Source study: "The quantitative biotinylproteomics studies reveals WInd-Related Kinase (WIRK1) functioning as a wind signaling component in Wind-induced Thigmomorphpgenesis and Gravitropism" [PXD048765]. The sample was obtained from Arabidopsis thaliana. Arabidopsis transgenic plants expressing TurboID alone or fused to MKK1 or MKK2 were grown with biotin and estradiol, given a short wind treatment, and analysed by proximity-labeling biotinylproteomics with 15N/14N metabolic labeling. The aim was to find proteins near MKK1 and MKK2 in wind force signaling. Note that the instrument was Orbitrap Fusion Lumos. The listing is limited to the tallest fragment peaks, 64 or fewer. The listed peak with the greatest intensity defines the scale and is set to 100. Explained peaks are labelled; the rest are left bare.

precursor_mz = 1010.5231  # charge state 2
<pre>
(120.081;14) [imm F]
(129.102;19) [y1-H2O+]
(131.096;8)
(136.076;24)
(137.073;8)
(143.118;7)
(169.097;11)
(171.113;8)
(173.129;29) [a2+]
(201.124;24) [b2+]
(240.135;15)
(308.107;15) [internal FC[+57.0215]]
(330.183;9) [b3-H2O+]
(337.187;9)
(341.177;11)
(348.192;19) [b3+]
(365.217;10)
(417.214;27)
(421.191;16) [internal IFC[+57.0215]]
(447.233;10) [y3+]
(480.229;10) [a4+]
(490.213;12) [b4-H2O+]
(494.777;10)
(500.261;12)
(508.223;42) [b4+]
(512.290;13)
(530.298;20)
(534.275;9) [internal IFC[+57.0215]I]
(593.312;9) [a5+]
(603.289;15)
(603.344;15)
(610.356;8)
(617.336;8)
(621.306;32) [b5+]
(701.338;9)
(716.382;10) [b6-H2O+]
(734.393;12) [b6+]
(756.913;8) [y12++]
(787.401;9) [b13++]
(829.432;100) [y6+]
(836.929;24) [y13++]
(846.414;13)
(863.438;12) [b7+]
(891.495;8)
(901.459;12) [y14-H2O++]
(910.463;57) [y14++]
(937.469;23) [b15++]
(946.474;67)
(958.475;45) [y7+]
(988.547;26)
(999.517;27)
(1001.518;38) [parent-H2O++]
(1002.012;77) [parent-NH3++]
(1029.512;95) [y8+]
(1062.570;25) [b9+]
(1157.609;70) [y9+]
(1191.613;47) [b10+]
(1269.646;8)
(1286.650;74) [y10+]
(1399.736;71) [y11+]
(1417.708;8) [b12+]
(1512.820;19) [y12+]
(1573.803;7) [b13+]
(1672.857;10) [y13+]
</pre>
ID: SIFC[+57.0215]IIEKAEPERWNK, 99%
Modifications: carbamidomethylation on C4
Monoisotopic mass: 2019.0248 Da
Intensity explained: 74%
Backbone bonds with an ion: 12 of 15
Protein's organism: Arabidopsis thaliana
Residues whose order the peaks leave open: S1-I2, P11-E12, W14-N15